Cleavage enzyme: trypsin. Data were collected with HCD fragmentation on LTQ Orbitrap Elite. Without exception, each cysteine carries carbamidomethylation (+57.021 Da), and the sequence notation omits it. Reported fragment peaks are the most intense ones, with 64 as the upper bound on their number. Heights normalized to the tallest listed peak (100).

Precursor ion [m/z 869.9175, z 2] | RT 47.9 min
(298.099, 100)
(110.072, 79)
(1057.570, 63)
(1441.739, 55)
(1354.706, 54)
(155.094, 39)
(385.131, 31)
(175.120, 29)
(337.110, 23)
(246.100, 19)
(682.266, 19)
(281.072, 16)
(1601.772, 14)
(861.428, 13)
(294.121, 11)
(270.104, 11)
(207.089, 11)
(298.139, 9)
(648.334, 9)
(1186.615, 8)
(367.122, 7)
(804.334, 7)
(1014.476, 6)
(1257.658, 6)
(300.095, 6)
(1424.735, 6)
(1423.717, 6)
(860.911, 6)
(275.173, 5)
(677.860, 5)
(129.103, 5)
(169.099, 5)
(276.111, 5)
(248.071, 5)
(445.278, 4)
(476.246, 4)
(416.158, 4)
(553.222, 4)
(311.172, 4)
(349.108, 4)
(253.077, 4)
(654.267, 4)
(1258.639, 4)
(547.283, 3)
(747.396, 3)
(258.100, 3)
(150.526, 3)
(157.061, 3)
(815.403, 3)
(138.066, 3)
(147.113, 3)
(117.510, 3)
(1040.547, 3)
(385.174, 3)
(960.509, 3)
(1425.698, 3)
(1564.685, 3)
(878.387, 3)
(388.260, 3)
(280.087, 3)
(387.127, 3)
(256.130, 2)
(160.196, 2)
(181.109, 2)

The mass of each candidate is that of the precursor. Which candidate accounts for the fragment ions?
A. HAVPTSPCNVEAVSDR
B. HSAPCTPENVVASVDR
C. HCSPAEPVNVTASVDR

It's C: HCSPAEPVNVTASVDR.

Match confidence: very high, 99%
Peaks accounted for: 175.120 = y1, 476.246 = y4, 547.283 = y5, 648.334 = y6, 747.396 = y7, 960.509 = y9, 1057.570 = y10, 1186.615 = y11, 1257.658 = y12, 1354.706 = y13, 677.860 = y13^2, 1441.739 = y14, 1601.772 = y15, 298.099 = b2, 385.131 = b3, 553.222 = b5, 682.266 = b6, 878.387 = b8, 1040.547 = y10-NH3, 1423.717 = y14-H2O, 280.087 = b2-H2O, 367.122 = b3-H2O, 270.104 = a2, 654.267 = a6, 860.911 = prec-H2O^2, 169.099 = internal PA, 248.071 = internal CS, 256.130 = internal SPA, 311.172 = internal PVN, 385.174 = internal SPAE, 110.072 = Imm-H